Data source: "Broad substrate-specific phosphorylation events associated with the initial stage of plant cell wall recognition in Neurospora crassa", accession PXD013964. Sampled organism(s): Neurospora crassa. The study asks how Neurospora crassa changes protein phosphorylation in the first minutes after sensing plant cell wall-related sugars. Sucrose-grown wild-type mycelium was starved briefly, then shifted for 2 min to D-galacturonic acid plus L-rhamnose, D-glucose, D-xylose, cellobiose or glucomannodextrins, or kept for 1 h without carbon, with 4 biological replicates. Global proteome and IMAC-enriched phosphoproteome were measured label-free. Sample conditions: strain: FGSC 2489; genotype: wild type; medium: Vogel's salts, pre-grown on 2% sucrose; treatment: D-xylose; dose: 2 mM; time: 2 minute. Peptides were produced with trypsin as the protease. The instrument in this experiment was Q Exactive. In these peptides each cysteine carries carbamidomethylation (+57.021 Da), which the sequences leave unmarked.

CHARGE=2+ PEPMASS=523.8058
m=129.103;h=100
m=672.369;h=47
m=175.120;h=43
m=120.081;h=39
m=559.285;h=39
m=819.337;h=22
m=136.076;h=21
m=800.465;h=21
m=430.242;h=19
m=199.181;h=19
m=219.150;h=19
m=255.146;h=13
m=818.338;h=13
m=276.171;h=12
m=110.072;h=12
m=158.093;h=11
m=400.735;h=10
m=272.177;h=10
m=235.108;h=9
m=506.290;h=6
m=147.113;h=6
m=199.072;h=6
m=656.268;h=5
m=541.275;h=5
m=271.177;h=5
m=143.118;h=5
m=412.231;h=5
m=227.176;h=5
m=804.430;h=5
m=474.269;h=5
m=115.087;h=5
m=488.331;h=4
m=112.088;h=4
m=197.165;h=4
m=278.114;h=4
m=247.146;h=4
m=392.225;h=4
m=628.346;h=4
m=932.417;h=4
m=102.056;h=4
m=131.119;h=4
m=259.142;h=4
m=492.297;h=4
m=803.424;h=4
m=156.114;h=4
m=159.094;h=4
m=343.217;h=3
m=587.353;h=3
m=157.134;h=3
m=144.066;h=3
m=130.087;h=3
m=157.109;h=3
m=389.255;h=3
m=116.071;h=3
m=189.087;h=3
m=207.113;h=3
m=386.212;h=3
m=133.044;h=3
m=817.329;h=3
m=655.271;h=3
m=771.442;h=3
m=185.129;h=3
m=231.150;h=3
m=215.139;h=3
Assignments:
  175.120 y1 +R
  272.177 y2 +P
  430.242 y4 +GT
  559.285 y5 +E
  672.369 y6 +I
  800.465 y7 +K
  400.735 y7(2+)
  474.269 y8(2+) +F
  247.146 b2 +VF
  488.331 b4 +KI
  157.109 y1-H2O
  158.093 y1-NH3
  255.146 y2-NH3
  412.231 y4-H2O
  207.113 y4-NH3(2+)
  541.275 y5-H2O
  392.225 y7-NH3(2+)
  219.150 a2
  276.171 internal-FK
  389.255 internal-FKI
  102.056 imm E
  112.088 imm R-NH3
  120.081 imm F
Best candidate: VFKIEGTPR
Estimated probability: 99%
Runners-up: none close
Modified residues: none
Calculated mass: 1045.5920 Da
Explained intensity: 50%
Precursor neutral mass: 1045.597 Da